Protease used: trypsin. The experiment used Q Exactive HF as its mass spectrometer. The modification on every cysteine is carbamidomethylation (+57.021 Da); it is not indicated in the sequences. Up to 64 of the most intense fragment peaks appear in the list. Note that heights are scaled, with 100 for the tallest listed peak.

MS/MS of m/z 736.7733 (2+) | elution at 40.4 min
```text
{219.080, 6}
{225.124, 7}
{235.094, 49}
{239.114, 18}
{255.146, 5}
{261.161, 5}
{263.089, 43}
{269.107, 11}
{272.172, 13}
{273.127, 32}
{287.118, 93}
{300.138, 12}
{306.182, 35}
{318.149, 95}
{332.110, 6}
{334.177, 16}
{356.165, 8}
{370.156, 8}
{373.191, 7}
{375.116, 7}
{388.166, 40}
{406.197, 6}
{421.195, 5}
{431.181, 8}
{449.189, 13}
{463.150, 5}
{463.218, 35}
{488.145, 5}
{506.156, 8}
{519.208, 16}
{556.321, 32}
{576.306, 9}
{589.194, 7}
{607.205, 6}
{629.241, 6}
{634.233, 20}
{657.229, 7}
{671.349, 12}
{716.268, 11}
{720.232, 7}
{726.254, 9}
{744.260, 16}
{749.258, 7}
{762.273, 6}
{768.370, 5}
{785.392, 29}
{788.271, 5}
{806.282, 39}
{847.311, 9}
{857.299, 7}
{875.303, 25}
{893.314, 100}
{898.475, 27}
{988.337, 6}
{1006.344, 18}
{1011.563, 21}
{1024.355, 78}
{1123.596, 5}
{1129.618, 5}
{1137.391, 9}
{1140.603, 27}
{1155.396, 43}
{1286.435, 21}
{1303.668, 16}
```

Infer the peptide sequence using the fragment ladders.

The precursor at m/z 736.7733, charge 2+, has a neutral mass of 1471.532 Da.

y series (read from the C-terminus; start 19.018, water plus a proton):
y2 287.118: +268.100 = a gap that fits H + M (order open)
y3 388.166: +101.048 = T
y4 519.208: +131.042 = M
y5 634.233: +115.025 = D
y6 749.258: +115.025 = D
y7 806.282: +57.024 = G
y8 893.314: +87.032 = S
y9 1024.355: +131.041 = M
y10 1155.396: +131.041 = M
y11 1286.435: +131.039 = M
Difference between MH+ and the last y ion: 186.10 = a gap that fits S + V (order open)

From the N-terminus, the b series, with one proton (1.007) as its origin:
b ion 318.149: +317.142 = a stretch that the mass alone does not identify
b ion 449.189: +131.040 = M

These steps get as far as (186.10 Da)MMMSGDDMT(268.100 Da), leaving the gaps open.

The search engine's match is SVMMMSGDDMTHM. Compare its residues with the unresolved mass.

SV accounts for the 186.10 gap (calc. 186.100).
HM accounts for the 268.100 gap (calc. 268.099).
The whole peptide comes to 1471.527 Da, against 1471.532 measured.

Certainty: firm
Peak labels:
y2	287.12
y3	388.17
y4	519.21
y5	634.23
y6	749.26
y7	806.28
y8	893.31
y9	1024.36
y10	1155.40
y11	1286.44
b3	318.15
b4	449.19
y2-H2O	269.11
y3-H2O	370.16
y7-H2O	788.27
y8-H2O	875.30
y9-H2O	1006.34
y10-H2O	1137.39
b3-H2O	300.14
b4-H2O	431.18
a4	421.20
internal-MS	219.08
internal-MM-CO	235.09
internal-TH	239.11
internal-MM	263.09
internal-SGDD	375.12
internal-DDMT	463.15